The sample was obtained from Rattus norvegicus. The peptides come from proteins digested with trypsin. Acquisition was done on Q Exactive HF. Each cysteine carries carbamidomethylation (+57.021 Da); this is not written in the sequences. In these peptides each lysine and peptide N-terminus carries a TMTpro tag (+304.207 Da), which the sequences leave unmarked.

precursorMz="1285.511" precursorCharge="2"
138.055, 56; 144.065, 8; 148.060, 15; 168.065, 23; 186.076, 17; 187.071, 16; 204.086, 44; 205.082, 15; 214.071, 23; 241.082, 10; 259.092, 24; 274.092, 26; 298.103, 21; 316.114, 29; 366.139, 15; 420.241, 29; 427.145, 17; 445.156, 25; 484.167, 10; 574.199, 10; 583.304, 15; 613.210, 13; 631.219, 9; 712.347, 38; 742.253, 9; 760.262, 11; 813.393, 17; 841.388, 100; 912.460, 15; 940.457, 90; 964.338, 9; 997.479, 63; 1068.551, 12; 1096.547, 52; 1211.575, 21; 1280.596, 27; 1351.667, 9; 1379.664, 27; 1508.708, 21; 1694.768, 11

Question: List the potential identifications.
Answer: DYEEVGVDS[+79.9663]VEGEGEEEGEE
P(correct): 99%

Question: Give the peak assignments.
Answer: 148.060 [y1], 187.071 [EG internal], 259.092 [y2-H2O], 316.114 [y3-H2O], 420.241 [b1], 445.156 [y4-H2O], 574.199 [y5-H2O], 583.304 [b2], 712.347 [b3], 760.262 [y7-H2O], 813.393 [a4], 841.388 [b4], 912.460 [a5], 940.457 [b5], 964.338 [y9], 997.479 [b6], 1068.551 [a7], 1096.547 [b7], 1211.575 [b8], 1280.596 [b9-H3PO4], 1379.664 [b10-H3PO4], 1508.708 [b11-H3PO4], 1694.768 [b13-H3PO4]

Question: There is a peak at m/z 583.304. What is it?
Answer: The ion b2 accounts for m/z 583.304: the first 2 residues (DY), charge 1+.

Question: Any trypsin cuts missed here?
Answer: Zero.